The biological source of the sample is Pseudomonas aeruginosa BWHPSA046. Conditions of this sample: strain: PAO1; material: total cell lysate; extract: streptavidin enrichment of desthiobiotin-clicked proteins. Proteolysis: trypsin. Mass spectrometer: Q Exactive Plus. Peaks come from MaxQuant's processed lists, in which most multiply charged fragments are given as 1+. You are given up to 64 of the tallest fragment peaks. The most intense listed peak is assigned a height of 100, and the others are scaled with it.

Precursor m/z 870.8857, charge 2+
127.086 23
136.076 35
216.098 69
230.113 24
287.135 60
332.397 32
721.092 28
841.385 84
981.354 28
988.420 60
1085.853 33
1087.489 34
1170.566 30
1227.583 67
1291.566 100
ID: SAGAYGFVM[Oxidation]SSNYNTR (highly likely, 90%)
Modifications: oxidation on M9
Monoisotopic mass: 1739.7573 Da
Mass error: -0.3 ppm
Share of listed intensity explained: 72%
Bond coverage: 6 of 15
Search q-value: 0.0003
From protein: Diaminopimelate decarboxylase (lysA, P19572)
Protein positions: 366-381
Observed mass: 1739.757 Da
Residues whose order the peaks leave open: S1-G3, G6-F7, S10-R16
Explained peaks:
127.086 23 ?
136.076 35 imm. Y
216.098 69 b3
230.113 24 ?
287.135 60 b4
332.397 32 ?
721.092 28 ?
841.385 84 y7
981.354 28 ?
988.420 60 y8
1085.853 33 ?
1087.489 34 y9
1170.566 30 ?
1227.583 67 y11-CH4SO
1291.566 100 y11